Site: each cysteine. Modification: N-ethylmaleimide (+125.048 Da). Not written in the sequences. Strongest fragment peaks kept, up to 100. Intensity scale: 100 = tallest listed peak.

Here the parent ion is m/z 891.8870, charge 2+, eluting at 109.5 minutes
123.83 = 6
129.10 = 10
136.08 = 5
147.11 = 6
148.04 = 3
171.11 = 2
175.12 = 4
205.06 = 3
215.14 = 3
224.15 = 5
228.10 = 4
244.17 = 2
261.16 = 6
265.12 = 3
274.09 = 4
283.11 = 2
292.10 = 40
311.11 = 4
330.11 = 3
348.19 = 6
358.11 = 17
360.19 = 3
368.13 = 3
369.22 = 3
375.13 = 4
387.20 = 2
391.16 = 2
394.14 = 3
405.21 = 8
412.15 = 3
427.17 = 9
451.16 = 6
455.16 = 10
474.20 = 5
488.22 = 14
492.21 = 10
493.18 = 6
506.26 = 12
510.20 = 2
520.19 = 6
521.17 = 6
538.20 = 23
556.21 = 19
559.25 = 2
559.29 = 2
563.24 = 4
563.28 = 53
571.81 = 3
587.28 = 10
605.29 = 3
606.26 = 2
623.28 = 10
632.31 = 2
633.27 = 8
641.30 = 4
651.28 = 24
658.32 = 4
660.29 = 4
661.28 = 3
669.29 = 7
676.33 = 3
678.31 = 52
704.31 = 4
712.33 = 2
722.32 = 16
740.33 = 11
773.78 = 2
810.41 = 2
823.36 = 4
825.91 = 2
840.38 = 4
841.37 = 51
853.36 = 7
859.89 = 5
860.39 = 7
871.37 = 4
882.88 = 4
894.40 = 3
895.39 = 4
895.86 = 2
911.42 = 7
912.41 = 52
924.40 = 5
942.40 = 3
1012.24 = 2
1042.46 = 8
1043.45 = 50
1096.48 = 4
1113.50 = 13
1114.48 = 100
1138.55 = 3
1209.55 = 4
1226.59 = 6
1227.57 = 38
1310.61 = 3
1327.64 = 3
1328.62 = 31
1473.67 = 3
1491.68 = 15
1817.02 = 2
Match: SGM(ox)YTIAMAYN(deam)GTGSNK - near certain
Formula: C74H115N19O28S2
Monoisotopic mass: 1781.7600 Da
Precursor mass error: -0.3 ppm
Explained intensity: 79%
Cleavages seen: 14 of 16
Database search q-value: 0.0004
Protein: 26S proteasome non-ATPase regulatory subunit 1 (Rpn2, Q9V3P6)
Position in protein: 596-612
Species: Drosophila melanogaster
Fragment annotation: y1 = 147.11, y2 = 261.16, y3 = 348.19, y4 = 405.21, y5 = 506.26, y6 = 563.28, y7 = 678.31, y8 = 841.37, y9 = 912.41, y10 = 1043.45, y11 = 1114.48, y12 = 1227.57, y13 = 1328.62, y14 = 1491.68, b3 = 292.10, b4 = 455.16, b5 = 556.21, b6 = 669.29, b7 = 740.33, b8 = 871.37, b9 = 942.40, y1-18 = 129.10, y4-18 = 387.20, y7-18 = 660.29, y7-17 = 661.28, y8-18 = 823.36, y9-18 = 894.40, y11-18 = 1096.48, y12-18 = 1209.55, y13-18 = 1310.61, y14-18 = 1473.67, b3-64 = 228.10, b3-18 = 274.09, b4-64 = 391.16, b5-64 = 492.21, b5-18 = 538.20, b6-64 = 605.29, b6-18 = 651.28, b7-64 = 676.33, b7-18 = 722.32, b8-18 = 853.36, b9-18 = 924.40, a4 = 427.17, a6 = 641.30, a7 = 712.33, prec-64^2+ = 859.89, prec-18^2+ = 882.88, int GM(ox) = 205.06, int TI = 215.14, int YT = 265.12, int M(ox)Y-28 = 283.11, int M(ox)Y = 311.11, int GM(ox)Y = 368.13, int M(ox)YT-18 = 394.14, int M(ox)YT = 412.15, Y immonium = 136.08, prec-64^2+ iso1 = 860.39

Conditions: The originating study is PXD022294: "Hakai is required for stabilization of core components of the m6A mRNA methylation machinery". Taxonomy: Drosophila melanogaster. Peptides were produced with trypsin as the protease. Spectra were acquired by HCD fragmentation; the instrument was Q Exactive Plus.